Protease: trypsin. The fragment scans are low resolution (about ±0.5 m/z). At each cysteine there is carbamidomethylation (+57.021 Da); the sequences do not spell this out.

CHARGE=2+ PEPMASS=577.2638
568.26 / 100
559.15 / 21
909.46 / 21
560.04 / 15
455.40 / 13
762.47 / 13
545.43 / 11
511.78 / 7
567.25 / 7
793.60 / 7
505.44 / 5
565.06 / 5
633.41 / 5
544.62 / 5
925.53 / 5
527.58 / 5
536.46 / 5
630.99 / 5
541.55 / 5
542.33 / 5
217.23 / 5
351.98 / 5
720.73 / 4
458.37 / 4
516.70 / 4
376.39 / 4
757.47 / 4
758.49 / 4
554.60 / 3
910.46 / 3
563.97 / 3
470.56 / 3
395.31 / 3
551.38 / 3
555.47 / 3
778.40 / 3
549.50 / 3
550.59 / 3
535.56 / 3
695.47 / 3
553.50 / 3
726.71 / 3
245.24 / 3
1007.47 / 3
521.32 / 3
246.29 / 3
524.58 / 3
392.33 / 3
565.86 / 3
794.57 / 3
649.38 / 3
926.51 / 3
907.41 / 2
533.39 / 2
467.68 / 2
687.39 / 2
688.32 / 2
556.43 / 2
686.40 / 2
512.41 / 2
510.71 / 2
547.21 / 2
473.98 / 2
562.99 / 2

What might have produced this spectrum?
MLM(+15.99)EQETQK (confidence 99%)

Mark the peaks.
y3: 376.39
y4: 505.44
y5: 633.41
y6: 762.47
y7: 909.46
y7²⁺: 455.40
b2: 245.24
b3: 392.33
b4: 521.32
b5: 649.38
b6: 778.40
b8: 1007.47
a2: 217.23
prec-H2O²⁺: 568.26
y7 iso1: 910.46

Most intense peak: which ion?
The peak at m/z 568.26 is assigned to prec-H2O²⁺, which represents the whole peptide after loss of water.